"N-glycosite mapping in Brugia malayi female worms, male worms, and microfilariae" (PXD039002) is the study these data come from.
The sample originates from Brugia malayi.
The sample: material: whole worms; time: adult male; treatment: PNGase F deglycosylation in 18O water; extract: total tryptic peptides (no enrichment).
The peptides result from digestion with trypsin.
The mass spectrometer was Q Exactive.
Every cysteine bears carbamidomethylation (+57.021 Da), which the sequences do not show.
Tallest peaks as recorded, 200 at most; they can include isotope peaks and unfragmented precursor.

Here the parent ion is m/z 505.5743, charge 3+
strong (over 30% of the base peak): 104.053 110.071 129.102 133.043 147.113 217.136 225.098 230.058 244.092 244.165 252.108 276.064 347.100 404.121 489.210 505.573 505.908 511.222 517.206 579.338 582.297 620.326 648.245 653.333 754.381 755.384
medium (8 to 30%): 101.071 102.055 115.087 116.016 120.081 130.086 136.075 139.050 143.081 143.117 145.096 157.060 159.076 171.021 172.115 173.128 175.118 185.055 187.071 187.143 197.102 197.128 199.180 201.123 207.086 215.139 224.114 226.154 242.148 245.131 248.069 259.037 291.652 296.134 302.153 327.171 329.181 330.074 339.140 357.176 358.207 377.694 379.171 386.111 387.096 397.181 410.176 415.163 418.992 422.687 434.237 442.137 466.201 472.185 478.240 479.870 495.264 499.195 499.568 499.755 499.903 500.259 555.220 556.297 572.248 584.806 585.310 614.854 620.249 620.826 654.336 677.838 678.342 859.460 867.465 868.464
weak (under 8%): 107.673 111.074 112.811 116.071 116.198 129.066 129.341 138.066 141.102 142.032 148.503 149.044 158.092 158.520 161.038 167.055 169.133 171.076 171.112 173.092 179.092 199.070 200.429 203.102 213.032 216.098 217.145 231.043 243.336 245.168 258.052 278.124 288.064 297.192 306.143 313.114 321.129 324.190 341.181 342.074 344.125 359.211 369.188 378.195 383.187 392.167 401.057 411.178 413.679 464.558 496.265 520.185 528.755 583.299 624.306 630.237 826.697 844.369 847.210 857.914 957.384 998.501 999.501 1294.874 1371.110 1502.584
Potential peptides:
  CDAGLMITASHNPK - 99%
Mods: only the fixed ones
Calculated monoisotopic mass: 1513.7017 Da
Bonds covered: 13 of 13
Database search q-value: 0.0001
Neutral mass: 1513.701 Da
Residues the ladder does not order: none
Explained peaks: 101.071 internal AG-CO, 104.053 imm. M, 110.071 imm. H, 111.074 imm. H isotope, 129.066 internal AG, 129.102 y1-H2O, 130.086 y1-NH3, 133.043 a1, 143.117 internal GL-CO, 145.096 internal TA-CO, 147.113 y1, 159.076 internal AS, 171.112 internal GL, 173.092 internal TA, 187.071 internal DA, 187.143 internal IT-CO, 197.102 internal SH-CO, 197.128 internal IT-H2O, 207.086 internal SH-H2O, 215.139 internal IT, 217.136 internal LM-CO, 224.114 internal HN-CO, 225.098 internal SH, 226.154 y2-H2O, 242.148 internal AGL, 244.092 internal DAG, 244.165 y2, 245.131 internal LM, 245.168 y2 isotope, 248.069 a2, 252.108 internal HN, 258.052 b2-H2O, 276.064 b2, 278.124 internal ASH-H2O, 291.652 y5^2+, 296.134 internal ASH, 302.153 internal GLM, 321.129 internal SHN-H2O, 327.171 y6^2+, 339.140 internal SHN, 341.181 y3-NH3, 347.100 b3, 357.176 internal DAGL, 358.207 y3, 359.211 y3 isotope, 377.694 y7^2+, 378.195 y7^2+ isotope, 386.111 b4-H2O, 397.181 internal TASH, 404.121 b4, 410.176 internal ASHN, 411.178 internal ASHN isotope, 434.237 y8^2+, 478.240 y4-NH3, 489.210 a5, 495.264 y4, 496.265 y4 isotope, 499.195 b5-H2O, 499.568 parent-H2O^3+, 499.755 y9^2+, 499.903 parent-H2O^3+ isotope, 500.259 y9^2+ isotope, 505.573 parent^3+, 505.908 parent^3+ isotope, 517.206 b5, 556.297 y10^2+, 582.297 y5, 583.299 y5 isotope, 584.806 y11^2+, 585.310 y11^2+ isotope, 620.249 a6, 620.326 y12^2+, 620.826 y12^2+ isotope, 630.237 b6-H2O, 648.245 b6, 653.333 y6, 654.336 y6 isotope, 677.838 y13^2+, 678.342 y13^2+ isotope, 754.381 y7, 755.384 y7 isotope, 844.369 b8-H2O, 867.465 y8, 868.464 y8 isotope, 998.501 y9, 999.501 y9 isotope